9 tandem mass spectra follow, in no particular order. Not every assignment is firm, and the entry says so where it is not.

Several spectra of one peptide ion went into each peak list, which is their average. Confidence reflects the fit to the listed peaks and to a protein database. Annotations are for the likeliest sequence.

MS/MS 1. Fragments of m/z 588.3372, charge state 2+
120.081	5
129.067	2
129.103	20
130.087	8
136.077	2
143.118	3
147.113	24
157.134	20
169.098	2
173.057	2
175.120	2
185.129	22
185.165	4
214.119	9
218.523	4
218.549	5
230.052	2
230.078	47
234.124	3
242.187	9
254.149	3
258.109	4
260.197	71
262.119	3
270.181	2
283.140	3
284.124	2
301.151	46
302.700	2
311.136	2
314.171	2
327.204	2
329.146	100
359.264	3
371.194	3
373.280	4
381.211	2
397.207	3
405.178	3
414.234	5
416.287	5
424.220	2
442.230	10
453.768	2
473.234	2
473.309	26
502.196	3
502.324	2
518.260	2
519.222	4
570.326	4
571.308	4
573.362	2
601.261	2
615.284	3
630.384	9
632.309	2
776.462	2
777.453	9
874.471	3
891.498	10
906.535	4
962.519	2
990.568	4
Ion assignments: 147.11 y1, 260.20 y2, 373.28 y3, 502.32 y4, 573.36 y5, 630.38 y6, 777.45 y7, 185.13 b2, 129.10 y1-H2O, 130.09 y1-NH3, 242.19 y2-H2O, 874.47 y8-H2O, 381.21 b4-H2O, 157.13 a2, 258.11 internal GAE, 314.17 internal AEI, 371.19 internal GAEI, 405.18 internal FGAE, 120.08 immonium F
Sequence: LAVN[Deamidated]FGAEILK
Certainty: 0.99
Modifications: deamidation on N4

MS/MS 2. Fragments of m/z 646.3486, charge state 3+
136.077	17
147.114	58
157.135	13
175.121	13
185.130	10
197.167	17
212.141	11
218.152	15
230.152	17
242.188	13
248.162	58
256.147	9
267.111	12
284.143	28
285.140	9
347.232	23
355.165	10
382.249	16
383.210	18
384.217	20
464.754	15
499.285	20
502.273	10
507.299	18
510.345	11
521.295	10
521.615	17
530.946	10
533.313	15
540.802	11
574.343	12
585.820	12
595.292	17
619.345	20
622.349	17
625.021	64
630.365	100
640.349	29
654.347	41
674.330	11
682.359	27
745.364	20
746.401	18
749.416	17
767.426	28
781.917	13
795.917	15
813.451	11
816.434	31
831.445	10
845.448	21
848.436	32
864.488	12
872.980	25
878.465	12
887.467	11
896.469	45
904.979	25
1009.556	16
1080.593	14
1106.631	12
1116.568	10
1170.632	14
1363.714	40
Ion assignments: 147.11 y1, 248.16 y2, 347.23 y3, 533.31 y4, 630.37 y5, 767.43 y6, 384.22 y6 2+, 896.47 y7, 1009.56 y8, 1080.59 y9, 540.80 y9 2+, 1363.71 y12, 682.36 y12 2+, 746.40 y13 2+, 848.44 y15 2+, 904.98 y16 2+, 242.19 b2, 574.34 b5, 464.75 b9 2+, 521.30 b10 2+, 1170.63 b11, 585.82 b11 2+, 654.35 b12 2+, 795.92 b14 2+, 845.45 b15 2+, 230.15 y2-H2O, 749.42 y6-H2O, 878.47 y7-H2O, 816.43 y15-CH4SO 2+, 872.98 y16-CH4SO 2+, 382.25 b4-CH4SO, 510.35 b5-CH4SO, 1106.63 b11-CH4SO, 887.47 b16-NH3 2+, 625.02 precursor-CH4SO 3+, 640.35 precursor-H2O 3+, 157.14 internal AI-CO, 185.13 internal AI, 256.15 internal PW-CO, 267.11 internal EH, 284.14 internal PW, 355.17 internal PGEA, 383.21 internal PWV
Sequence: KLGM[Oxidation]KPGEAIEHPWVTK
Certainty: 0.99
Modifications: oxidation on M4

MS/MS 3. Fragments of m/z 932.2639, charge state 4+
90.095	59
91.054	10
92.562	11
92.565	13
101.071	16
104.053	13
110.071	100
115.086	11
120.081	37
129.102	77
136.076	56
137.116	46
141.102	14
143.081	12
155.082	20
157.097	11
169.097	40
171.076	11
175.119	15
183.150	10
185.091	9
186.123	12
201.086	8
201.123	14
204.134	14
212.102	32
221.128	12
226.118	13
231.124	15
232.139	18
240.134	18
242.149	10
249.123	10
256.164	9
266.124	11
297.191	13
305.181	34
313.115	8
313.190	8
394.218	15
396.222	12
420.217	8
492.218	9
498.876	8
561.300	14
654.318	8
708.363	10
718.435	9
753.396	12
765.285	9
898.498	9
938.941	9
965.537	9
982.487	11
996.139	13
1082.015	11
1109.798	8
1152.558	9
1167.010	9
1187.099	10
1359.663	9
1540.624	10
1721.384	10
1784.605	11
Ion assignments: 204.13 y2, 305.18 y3, 561.30 y6, 708.36 y7, 394.22 b3, 718.44 b6, 129.10 y1-H2O, 186.12 y2-H2O, 212.10 internal PGG, 256.16 internal AAI, 313.19 internal AIQ, 101.07 immonium Q, 110.07 immonium H, 120.08 immonium F
Sequence: KHQKPVPALN[Deamidated]QPGGIVEKEAAIQVSNVAIFNAATGK
Certainty: 0.35
Alternative assignments: KHQKPVPALNQPGGIVEKEAAIQVSN[Deamidated]VAIFNAATGK, 0.25

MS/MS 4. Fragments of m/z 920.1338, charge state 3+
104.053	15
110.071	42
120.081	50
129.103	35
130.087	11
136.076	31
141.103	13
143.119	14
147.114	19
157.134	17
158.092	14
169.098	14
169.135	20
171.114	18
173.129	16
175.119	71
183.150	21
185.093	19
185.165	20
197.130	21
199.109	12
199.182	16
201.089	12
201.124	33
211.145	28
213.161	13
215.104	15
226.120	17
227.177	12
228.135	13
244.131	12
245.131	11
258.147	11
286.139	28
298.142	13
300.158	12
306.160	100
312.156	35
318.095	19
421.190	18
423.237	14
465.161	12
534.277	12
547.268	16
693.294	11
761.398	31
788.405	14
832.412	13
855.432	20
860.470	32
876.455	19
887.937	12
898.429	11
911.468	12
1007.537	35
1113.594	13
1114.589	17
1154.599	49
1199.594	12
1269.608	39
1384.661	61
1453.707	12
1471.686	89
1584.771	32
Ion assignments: 175.12 y1, 306.16 y2, 421.19 y3, 534.28 y4, 761.40 y6, 860.47 y7, 1007.54 y8, 1154.60 y9, 1269.61 y10, 1384.66 y11, 1471.69 y12, 1584.77 y13, 244.13 b2, 876.46 b16 2+, 158.09 y1-NH3, 1453.71 y12-H2O, 911.47 y16-H2O 2+, 226.12 b2-H2O, 173.13 internal LS-CO, 185.17 internal VL-CO, 199.18 internal LL-CO, 201.12 internal LS, 213.16 internal VL, 227.18 internal LL, 228.14 internal NL, 318.10 internal SN[Deamidated]D, 465.16 internal SN[Deamidated]DF, 104.05 immonium M, 120.08 immonium F
Sequence: KN[Deamidated]GVFTDRVGVLSN[Deamidated]DFFVNLLDMR
Certainty: 0.99
Modifications: deamidation on N2 and deamidation on N14

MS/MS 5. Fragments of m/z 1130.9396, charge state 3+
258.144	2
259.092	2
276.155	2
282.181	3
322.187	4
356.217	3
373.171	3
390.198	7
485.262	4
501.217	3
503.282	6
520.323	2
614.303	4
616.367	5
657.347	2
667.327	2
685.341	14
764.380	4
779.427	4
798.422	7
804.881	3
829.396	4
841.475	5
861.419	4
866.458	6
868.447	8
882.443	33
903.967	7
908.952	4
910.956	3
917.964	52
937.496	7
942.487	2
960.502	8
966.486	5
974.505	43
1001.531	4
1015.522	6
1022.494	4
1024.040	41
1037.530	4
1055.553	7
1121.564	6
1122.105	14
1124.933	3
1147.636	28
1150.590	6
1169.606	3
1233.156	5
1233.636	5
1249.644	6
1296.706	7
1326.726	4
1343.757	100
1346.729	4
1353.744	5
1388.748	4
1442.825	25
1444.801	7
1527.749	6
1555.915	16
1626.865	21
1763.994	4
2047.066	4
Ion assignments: 276.16 y2, 390.20 y3, 503.28 y4, 616.37 y5, 779.43 y6, 866.46 y7, 937.50 y8, 1147.64 y10, 1343.76 y12, 1442.83 y13, 1555.92 y14, 1763.99 y16, 1233.16 y22 2+, 1353.74 y24 2+, 356.22 b3, 485.26 b4, 614.30 b5, 685.34 b6, 798.42 b7, 1055.55 b9, 258.14 y2-H2O, 373.17 y3-NH3, 1326.73 y12-NH3, 667.33 b6-H2O, 966.49 b17-NH3 2+, 1015.52 b18-H2O 2+, 657.35 a6, 1124.93 precursor-H2O 3+, 259.09 internal EE, 282.18 internal PIA, 322.19 internal HAI, 501.22 internal IEEE
Sequence: LIEEEALKEN[Deamidated]TQEVHAIVPVPIASYLLNEK
Certainty: 0.95
Modifications: deamidation on N10

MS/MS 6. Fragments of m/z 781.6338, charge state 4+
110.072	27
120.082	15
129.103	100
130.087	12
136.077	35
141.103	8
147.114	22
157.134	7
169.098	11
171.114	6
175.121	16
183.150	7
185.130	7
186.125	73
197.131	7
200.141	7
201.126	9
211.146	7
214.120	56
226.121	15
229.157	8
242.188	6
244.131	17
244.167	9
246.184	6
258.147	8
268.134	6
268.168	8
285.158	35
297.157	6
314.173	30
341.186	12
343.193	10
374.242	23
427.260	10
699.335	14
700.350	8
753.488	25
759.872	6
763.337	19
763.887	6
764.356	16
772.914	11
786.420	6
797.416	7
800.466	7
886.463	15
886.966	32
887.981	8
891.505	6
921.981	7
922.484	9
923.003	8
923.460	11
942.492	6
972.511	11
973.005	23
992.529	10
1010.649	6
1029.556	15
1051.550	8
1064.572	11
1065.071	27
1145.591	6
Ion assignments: 147.11 y1, 923.46 y8, 1051.55 y9, 242.19 b2, 129.10 y1-H2O, 130.09 y1-NH3, 258.15 y2-NH3, 268.13 y4-H2O 2+, 110.07 immonium H, 120.08 immonium F, 136.08 immonium Y
Sequence: LKEVMEYHN[Deamidated]FQLVNYYKAEAVDYQK
Certainty: 0.30
Alternative assignments: LKEVMEYHNFQLVN[Deamidated]YYKAEAVDYQK, 0.25

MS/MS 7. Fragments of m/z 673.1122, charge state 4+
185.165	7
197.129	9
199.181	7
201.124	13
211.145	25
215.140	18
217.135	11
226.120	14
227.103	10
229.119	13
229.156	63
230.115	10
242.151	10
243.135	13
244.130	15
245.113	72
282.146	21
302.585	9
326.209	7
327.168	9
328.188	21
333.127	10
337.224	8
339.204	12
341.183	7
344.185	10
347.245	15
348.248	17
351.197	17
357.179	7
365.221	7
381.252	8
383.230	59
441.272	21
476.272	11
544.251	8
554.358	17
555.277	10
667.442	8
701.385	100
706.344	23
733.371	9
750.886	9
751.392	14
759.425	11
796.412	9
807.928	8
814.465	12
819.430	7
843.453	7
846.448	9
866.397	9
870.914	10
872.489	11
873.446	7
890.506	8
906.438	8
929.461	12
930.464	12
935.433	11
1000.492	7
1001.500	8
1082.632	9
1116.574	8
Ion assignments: 476.27 y4, 701.39 y6, 351.20 y6 2+, 814.47 y7, 796.41 y15 2+, 229.12 b2, 328.19 b3, 441.27 b4, 554.36 b5, 667.44 b6, 244.13 y2-H2O, 245.11 y2-NH3, 1116.57 y21-NH3 2+, 201.12 a2, 327.17 internal PQT, 339.20 internal IPQ, 544.25 internal PGFGGQ, 555.28 internal PQTLD
Sequence: LDVILLMSVNPGFGGQSFIPQTLDK
Certainty: 0.90
Modifications: none

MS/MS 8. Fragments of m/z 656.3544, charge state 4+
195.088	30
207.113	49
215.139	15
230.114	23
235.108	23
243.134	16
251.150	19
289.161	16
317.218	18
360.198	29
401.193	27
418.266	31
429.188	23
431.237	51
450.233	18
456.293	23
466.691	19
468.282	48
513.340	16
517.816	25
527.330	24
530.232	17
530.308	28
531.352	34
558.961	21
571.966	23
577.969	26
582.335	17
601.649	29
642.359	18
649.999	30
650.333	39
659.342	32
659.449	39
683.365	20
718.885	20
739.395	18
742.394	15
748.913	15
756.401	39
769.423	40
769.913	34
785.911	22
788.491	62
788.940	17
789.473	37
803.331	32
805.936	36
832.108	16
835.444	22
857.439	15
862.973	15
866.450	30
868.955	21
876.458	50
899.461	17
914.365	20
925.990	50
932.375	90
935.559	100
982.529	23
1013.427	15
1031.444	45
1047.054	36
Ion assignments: 289.16 y3, 360.20 y4, 431.24 y5, 530.31 y6, 659.34 y7, 748.91 y15 2+, 805.94 y16 2+, 832.11 y24 3+, 899.46 b8, 450.23 b8 2+, 876.46 b16 2+, 925.99 b17 2+, 982.53 b18 2+, 1047.05 b19 2+
Sequence: KGEREEVAINSLRPGDVIEVAAGGR
Certainty: 0.90
Modifications: none

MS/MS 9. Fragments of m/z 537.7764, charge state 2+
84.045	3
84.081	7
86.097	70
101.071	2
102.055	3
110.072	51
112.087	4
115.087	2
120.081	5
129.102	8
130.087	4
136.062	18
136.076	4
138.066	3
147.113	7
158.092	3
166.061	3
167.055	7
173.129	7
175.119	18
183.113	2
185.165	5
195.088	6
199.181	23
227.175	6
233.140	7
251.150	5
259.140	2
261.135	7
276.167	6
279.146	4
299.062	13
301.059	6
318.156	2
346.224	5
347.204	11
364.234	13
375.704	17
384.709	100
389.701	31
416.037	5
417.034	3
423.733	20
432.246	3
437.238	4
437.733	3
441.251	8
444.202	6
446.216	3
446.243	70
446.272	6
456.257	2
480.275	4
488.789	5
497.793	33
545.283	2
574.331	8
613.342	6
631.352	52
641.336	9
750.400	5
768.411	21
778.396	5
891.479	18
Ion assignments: 175.12 y1, 276.17 y2, 347.20 y3, 446.27 y4, 574.33 y5, 631.35 y6, 227.18 b2, 444.20 b3, 158.09 y1-NH3, 259.14 y2-NH3, 613.34 y6-H2O, 199.18 a2, 488.79 precursor-H3PO4 2+, 84.05 immonium Q-NH3, 86.10 immonium L/I, 101.07 immonium Q, 110.07 immonium H, 112.09 immonium R-NH3
Sequence: LIH[Phospho]GQVATR
Certainty: 0.99
Modifications: phosphorylation on H3

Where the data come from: The sample derives from Escherichia coli. Acquired with HCD fragmentation.